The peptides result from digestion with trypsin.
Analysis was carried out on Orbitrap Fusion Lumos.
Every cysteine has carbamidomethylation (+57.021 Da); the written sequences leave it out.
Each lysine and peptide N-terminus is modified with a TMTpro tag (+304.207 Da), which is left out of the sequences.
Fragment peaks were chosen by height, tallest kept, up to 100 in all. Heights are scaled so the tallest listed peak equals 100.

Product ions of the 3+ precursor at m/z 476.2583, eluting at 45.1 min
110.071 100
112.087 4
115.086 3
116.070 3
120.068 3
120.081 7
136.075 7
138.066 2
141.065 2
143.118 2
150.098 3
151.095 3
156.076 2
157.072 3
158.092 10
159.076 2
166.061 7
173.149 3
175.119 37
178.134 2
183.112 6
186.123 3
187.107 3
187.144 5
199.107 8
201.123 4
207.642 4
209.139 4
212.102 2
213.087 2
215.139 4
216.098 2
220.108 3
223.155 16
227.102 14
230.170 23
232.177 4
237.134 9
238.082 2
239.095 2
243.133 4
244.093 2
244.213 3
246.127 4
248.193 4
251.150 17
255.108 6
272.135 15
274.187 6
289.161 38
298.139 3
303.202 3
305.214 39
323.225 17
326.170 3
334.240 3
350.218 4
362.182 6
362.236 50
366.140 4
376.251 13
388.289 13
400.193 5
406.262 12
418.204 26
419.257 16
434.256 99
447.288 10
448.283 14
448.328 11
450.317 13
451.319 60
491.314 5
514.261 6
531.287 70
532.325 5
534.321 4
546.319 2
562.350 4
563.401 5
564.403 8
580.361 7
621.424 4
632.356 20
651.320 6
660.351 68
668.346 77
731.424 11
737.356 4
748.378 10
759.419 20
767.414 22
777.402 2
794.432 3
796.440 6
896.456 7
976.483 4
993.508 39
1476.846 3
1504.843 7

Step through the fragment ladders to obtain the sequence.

Neutral mass 1425.753 Da (precursor m/z 476.2583, 3+).

y ladder from the C-terminus, baseline water + proton = 19.018:
y1 175.119: +156.101 = R
y2 289.161: +114.042 = N
y3 418.204: +129.043 = E
y4 531.287: +113.083 = L/I
y5 668.346: +137.059 = H
y6 767.414: +99.068 = V
y7 896.456: +129.042 = E
y8 993.508: +97.052 = P
Between the last y ion and the whole peptide (MH+): 433.25 = E with the terminal +304.21

For the b series, read from the N-terminus and start from a proton (1.007):
b1 434.256: +433.249 = E with the terminal +304.21
b3 660.351: +226.095 = a gap that fits E + P (order open)
b4 759.419: +99.068 = V

Peptide match EPEVHLENR; calc. mass 1425.754 Da. The steps do not tell L from I, so the letters chosen there are not shown by the ladders.

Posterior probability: 99%
Peak assignments: 110.071 = imm H, 112.087 = imm R-NH3, 158.092 = y1-NH3, 175.119 = y1, 199.107 = int(PE-CO), 209.139 = int(VH-CO), 215.139 = int(LE-CO), 216.098 = int(EN-CO), 223.155 = int(HL-CO), 227.102 = int(PE), 237.134 = int(VH), 243.133 = int(LE), 244.093 = int(EN), 251.150 = int(HL), 272.135 = y2-NH3, 289.161 = y2, 305.214 = cleaved tag, 326.170 = int(PEV), 350.218 = int(VHL), 400.193 = y3-H2O, 406.262 = a1, 418.204 = y3, 434.256 = b1, 514.261 = y4-NH3, 531.287 = y4, 632.356 = a3, 651.320 = y5-NH3, 660.351 = b3, 668.346 = y5, 731.424 = a4, 759.419 = b4, 767.414 = y6, 896.456 = y7, 976.483 = y8-NH3, 993.508 = y8